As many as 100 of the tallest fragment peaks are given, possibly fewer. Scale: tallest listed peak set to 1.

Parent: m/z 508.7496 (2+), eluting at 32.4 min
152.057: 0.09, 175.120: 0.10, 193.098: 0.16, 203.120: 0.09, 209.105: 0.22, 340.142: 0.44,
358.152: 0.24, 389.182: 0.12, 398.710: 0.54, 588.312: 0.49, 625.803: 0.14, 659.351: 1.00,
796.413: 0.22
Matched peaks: 175.120 y1, 588.312 y5, 659.351 y6, 796.413 y7, 398.710 y7^2, 358.152 b3, 340.142 b3-H2O, 193.098 a2, 209.105 internal HA
Potential peptides:
1. GYHAEVNAR, 99%
Modified residues: none
Chemical formula: C43H65N15O14
Calculated monoisotopic mass: 1015.4835 Da
Precursor error: +1.1 ppm
Explained intensity: 89%
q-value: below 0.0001
Protein: Leucine-responsive regulatory protein, putative (SPO0904, Q5LUZ8)
Location: 54-62
Organism: Ruegeria pomeroyi
Stretches of unproven order: G1-Y2, E5-A8

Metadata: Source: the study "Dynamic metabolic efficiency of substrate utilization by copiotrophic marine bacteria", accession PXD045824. Species in the dataset: Alteromonas macleodii and Ruegeria pomeroyi DSS-3. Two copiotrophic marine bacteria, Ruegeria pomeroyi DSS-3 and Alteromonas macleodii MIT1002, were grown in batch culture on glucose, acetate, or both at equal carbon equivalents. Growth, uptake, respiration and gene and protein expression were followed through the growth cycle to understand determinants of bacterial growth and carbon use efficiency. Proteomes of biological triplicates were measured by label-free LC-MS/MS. Proteins were subjected to digestion with trypsin. Measured on Orbitrap Fusion.